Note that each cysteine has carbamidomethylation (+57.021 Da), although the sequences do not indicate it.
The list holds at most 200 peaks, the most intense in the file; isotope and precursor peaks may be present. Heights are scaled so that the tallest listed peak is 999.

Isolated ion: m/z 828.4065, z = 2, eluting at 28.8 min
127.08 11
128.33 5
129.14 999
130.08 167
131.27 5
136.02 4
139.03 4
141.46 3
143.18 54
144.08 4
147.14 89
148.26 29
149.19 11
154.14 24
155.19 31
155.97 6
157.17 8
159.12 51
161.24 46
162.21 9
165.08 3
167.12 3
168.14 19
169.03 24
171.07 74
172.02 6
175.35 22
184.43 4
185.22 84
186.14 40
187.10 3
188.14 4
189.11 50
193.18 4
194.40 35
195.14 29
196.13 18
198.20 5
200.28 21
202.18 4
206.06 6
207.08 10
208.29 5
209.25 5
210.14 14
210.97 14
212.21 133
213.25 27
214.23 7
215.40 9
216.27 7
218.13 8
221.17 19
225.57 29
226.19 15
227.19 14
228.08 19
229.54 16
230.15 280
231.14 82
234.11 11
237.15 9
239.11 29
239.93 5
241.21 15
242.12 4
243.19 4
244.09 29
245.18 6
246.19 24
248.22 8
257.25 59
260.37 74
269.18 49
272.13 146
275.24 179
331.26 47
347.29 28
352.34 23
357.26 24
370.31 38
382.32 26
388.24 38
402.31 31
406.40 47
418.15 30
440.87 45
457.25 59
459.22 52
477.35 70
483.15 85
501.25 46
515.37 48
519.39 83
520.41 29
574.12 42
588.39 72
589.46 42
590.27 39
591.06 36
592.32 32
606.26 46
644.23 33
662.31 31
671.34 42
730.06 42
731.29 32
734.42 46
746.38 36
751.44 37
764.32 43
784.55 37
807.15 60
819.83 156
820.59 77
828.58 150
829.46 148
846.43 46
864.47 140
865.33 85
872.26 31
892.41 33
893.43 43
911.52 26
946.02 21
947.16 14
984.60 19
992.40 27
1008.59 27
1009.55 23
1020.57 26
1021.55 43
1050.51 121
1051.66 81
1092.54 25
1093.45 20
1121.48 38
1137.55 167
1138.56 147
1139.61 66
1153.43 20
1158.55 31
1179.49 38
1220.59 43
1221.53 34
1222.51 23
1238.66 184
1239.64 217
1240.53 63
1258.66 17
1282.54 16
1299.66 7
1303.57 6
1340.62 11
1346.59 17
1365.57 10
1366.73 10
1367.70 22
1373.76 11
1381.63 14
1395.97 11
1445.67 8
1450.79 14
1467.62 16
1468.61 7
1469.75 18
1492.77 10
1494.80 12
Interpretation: STTKTSWGTNDAMKK [99%]
Modified residues: none
Molecular formula: C69H114N20O25S
Precursor error: -0.0 ppm
Share of listed intensity explained: 42%
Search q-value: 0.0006
Measured neutral mass: 1654.798 Da
Assignments: 129.14 (y1-H2O), 147.14 (y1), 159.12 (imm W), 171.07 (b2-H2O), 189.11 (b2), 257.25 (y2-H2O), 272.13 (b3-H2O), 275.24 (y2), 388.24 (y3-H2O), 406.40 (y3), 477.35 (y4), 501.25 (b5-H2O), 519.39 (b5), 520.41 (b5 isotope), 588.39 (b6-H2O), 592.32 (y5), 606.26 (b6), 734.42 (y13 2+), 846.43 (y8-H2O), 864.47 (y8), 865.33 (y8 isotope), 1050.51 (y9), 1051.66 (y9 isotope), 1137.55 (y10), 1138.56 (y10 isotope), 1179.49 (b11), 1220.59 (y11-H2O), 1238.66 (y11)

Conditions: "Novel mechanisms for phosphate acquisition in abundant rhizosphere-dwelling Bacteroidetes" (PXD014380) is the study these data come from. Species of origin: Flavobacterium sp. 316. The sample: strain: DSM2064 (UW101); treatment: phosphate deplete; dose: 50 µM KH2PO4; medium: Minimal A medium with glucose. Protein digestion was performed with trypsin. Recorded on Orbitrap Fusion ETD. Expect fragment mass errors of up to 0.5 m/z.